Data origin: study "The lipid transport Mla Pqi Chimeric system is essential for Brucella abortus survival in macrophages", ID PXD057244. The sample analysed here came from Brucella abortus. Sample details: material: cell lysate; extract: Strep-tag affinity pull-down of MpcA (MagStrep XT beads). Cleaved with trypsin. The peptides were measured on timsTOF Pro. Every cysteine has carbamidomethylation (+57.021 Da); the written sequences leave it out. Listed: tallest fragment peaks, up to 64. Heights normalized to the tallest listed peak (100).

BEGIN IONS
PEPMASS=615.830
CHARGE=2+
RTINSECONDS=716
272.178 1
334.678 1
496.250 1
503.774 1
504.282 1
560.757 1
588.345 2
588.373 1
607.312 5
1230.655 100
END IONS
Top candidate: GNTRVDAQTIR
P(correct): 60%
Assignments: y5 588.345, precursor-NH3++ 607.312, precursor 1230.655